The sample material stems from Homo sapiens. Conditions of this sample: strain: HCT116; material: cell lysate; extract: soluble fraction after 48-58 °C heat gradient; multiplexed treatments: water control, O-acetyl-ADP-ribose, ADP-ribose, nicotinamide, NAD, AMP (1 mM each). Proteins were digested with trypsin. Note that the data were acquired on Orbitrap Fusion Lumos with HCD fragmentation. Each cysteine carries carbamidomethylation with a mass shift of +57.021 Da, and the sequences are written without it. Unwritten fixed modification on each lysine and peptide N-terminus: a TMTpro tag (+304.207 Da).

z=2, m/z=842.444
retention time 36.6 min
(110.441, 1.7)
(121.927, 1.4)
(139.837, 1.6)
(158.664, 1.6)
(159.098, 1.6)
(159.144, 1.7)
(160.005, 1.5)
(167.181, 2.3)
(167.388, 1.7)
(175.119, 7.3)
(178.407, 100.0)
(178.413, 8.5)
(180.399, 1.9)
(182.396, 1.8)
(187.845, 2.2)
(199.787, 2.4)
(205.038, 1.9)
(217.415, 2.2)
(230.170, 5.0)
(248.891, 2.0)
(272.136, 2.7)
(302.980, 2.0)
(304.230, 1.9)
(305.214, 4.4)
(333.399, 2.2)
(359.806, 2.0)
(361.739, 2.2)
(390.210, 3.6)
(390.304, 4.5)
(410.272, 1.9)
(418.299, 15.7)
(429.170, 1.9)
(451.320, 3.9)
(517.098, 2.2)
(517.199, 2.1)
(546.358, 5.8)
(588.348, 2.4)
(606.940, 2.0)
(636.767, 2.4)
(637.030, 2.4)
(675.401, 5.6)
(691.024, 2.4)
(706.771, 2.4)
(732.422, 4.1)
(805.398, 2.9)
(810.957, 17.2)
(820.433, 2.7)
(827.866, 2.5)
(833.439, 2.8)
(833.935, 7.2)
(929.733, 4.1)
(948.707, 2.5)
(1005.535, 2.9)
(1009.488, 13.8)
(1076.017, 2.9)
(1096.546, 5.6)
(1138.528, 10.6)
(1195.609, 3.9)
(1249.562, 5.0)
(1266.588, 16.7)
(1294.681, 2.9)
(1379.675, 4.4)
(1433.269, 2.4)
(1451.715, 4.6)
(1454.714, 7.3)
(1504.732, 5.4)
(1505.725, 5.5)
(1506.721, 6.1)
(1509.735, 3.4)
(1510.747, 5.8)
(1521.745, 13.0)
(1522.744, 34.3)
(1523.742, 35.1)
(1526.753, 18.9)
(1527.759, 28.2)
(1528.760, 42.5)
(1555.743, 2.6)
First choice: LQEGFGCVVTNR
Assignment confidence: confident, 99%
Mods: only the fixed ones; Elemental formula: C66[13C]7H119N19[15N]2O22S; Bond coverage: 9 of 11; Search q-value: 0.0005; From protein: SERPINE1 mRNA-binding protein 1 (SERBP1, Q8NC51); Residues: 5-16; Organism: Homo sapiens; Precursor neutral mass: 1682.873 Da; Termini: one end was not made by the enzyme
Interpreted peaks: 175.119 [y(1)], 390.210 [y(3)], 588.348 [y(5)], 805.398 [y(7)], 1009.488 [y(9)], 1138.528 [y(10)], 1266.588 [y(11)], 418.299 [b(1)], 546.358 [b(2)], 675.401 [b(3)], 732.422 [b(4)], 1096.546 [b(7)], 1195.609 [b(8)], 1294.681 [b(9)], 272.136 [y(2)-NH3], 1249.562 [y(11)-NH3], 390.304 [a(1)], 833.439 [precursor-H2O++], 833.935 [precursor-NH3++], 305.214 [whole tag]